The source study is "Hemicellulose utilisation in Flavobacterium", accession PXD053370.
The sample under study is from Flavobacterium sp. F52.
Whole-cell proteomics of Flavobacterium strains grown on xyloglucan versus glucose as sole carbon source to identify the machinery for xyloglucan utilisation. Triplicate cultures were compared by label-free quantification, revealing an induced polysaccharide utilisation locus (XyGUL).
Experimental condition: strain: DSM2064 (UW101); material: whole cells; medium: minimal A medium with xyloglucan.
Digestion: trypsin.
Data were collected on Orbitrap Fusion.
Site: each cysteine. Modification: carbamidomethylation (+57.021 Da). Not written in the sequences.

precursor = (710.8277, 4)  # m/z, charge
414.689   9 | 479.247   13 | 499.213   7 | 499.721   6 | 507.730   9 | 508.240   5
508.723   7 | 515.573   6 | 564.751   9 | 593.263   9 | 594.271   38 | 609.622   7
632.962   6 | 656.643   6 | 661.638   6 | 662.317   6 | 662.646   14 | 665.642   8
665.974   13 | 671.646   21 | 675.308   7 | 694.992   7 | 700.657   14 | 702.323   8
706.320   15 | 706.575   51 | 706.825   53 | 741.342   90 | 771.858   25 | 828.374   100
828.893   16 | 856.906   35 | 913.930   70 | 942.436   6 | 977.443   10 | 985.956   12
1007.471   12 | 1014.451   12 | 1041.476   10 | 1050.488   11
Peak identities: y5 at 479.247 | y6 at 594.271 | y7 at 741.342 | y8 at 828.374 | y8(2+) at 414.689 | y9 at 1014.451 | y9(2+) at 507.730 | y10(2+) at 564.751 | y11(2+) at 593.263 | b13(2+) at 771.858 | b15(2+) at 856.906 | b16(2+) at 913.930 | b16(3+) at 609.622 | b17(3+) at 671.646 | b18(2+) at 1050.488 | b18(3+) at 700.657 | y9-NH3(2+) at 499.213 | b18-H2O(2+) at 1041.476 | p-H2O(4+) at 706.320 | p-NH3(4+) at 706.575 | p-NH3(4+)+i at 706.825
Candidates: {"VEEHENFKGTLEELGNWSFDGSSTK": "90%"}
Mods: none
Monoisotopic mass: 2839.2937 Da
Mass error: -4.2 ppm
Bonds covered: 8 of 24
Protein: Glutamine synthetase (NU08_3716, A0A444VVB2)